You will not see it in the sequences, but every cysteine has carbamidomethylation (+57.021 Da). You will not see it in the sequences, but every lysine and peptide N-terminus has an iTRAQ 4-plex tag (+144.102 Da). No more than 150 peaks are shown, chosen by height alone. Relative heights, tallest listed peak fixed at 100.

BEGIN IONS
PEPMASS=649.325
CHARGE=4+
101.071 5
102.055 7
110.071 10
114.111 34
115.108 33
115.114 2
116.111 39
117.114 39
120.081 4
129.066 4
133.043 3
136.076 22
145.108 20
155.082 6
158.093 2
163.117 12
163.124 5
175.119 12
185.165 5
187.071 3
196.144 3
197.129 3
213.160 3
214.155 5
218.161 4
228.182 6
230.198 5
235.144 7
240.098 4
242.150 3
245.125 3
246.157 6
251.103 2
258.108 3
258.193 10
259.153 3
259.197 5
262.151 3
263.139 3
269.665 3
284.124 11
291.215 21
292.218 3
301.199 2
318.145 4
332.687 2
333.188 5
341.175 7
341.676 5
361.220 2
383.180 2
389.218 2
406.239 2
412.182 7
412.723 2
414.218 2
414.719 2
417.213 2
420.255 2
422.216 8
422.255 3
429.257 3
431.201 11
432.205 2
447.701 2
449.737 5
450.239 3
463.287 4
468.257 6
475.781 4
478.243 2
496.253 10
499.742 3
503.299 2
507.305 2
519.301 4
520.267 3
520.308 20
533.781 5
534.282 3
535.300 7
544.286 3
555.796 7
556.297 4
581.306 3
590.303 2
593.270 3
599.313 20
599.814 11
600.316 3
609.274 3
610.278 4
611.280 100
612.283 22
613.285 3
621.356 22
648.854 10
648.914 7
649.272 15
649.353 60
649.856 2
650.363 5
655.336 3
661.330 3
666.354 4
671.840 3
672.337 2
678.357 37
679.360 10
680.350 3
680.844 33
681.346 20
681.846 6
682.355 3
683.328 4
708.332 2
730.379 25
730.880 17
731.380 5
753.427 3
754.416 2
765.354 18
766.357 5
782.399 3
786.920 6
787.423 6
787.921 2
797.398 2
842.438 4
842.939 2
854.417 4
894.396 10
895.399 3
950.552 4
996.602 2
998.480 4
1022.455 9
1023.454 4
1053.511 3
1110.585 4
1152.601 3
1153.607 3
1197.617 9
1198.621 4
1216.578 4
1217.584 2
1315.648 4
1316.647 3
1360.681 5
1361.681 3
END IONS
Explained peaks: 175.12 is y1+; 262.15 is y2+; 361.22 is y3+; 581.31 is y5+; 678.36 is y6+; 950.55 is y7+; 475.78 is y7++; 1110.59 is y8+; 555.80 is y8++; 1197.62 is y9+; 599.31 is y9++; 1360.68 is y10+; 680.84 is y10++; 730.38 is y11++; 786.92 is y12++; 246.16 is b1+; 333.19 is b2+; 496.25 is b3+; 611.28 is b4+; 708.33 is b5+; 765.35 is b6+; 894.40 is b7+; 1022.46 is b8+; 158.09 is y1-NH3+; 245.13 is y2-NH3+; 661.33 is y6-NH3+; 590.30 is y9-H2O++; 671.84 is y10-H2O++; 842.44 is y13-NH3++; 478.24 is b3-H2O+; 593.27 is b4-H2O+; 218.16 is a1+; 468.26 is a3+; 155.08 is internal-PG; 185.17 is internal-IV-CO; 187.07 is internal-GE; 213.16 is internal-IV; 214.16 is internal-QI-CO; 235.14 is internal-VY-CO; 240.10 is internal-EQ-H2O; 242.15 is internal-QI; 251.10 is internal-SY; 258.11 is internal-EQ; 263.14 is internal-VY; 284.12 is internal-PGE; 318.15 is internal-PGY; 412.18 is internal-PGEQ; 417.21 is internal-PGYV; 520.27 is internal-SCK; 683.33 is internal-YSCK; 101.07 is imm(Q); 102.06 is imm(E); 133.04 is imm(C(cam)); 136.08 is imm(Y); 145.11 is cleaved tag; 114.11 is reporter ion; 115.11 is reporter ion; 115.11 is reporter ion; 116.11 is reporter ion; 117.11 is reporter ion; 556.30 is y8++ M+1; 599.81 is y9++ M+1; 600.32 is y9++ M+2; 612.28 is b4+ M+1; 613.29 is b4+ M+2; 672.34 is y10-H2O++ M+1; 679.36 is y6+ M+1; 681.35 is y10++ M+1; 681.85 is y10++ M+2; 730.88 is y11++ M+1; 731.38 is y11++ M+2; 766.36 is b6+ M+1; 787.42 is y12++ M+1; 787.92 is y12++ M+2; 842.94 is y13-NH3++ M+1; 895.40 is b7+ M+1; 1023.45 is b8+ M+1; 1198.62 is y9+ M+1; 1361.68 is y10+ M+1
Call: TSYDPGEQIVYSCKPGYVSR
Confidence: 99%
Modifications: only the fixed ones; Theoretical neutral mass: 2593.2726 Da

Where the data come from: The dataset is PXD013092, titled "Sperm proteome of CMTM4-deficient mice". Taxonomy: Mus musculus. Protease used: trypsin. Data acquired on Q Exactive.